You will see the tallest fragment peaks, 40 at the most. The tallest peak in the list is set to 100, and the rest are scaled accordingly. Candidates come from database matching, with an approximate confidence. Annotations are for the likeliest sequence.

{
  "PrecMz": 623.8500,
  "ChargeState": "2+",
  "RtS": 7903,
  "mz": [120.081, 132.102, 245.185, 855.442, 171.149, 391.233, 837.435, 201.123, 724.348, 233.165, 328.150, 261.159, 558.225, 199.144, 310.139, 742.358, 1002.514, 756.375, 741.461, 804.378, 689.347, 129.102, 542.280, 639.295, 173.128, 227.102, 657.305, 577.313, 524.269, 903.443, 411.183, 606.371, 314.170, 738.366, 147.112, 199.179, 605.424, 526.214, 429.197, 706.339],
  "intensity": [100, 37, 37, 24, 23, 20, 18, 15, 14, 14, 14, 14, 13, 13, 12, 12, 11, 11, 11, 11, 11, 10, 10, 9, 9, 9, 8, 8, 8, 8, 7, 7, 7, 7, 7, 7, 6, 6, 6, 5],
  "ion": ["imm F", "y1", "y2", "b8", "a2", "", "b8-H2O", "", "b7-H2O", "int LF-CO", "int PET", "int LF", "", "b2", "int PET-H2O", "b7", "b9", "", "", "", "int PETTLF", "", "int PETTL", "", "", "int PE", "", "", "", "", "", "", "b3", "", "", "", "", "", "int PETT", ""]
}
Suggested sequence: VVDPETTLFLI (0.99)
Modified residues: none
Formula: C59H95N11O18
Precursor mass error: -0.2 ppm
Matched intensity: 67%
Bonds covered: 6 of 10
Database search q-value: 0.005
Peptide ends: one end was not made by the enzyme
Order not fixed by the main ion series: P4-T7

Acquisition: Digestion protease: trypsin. Peptides were fragmented with HCD.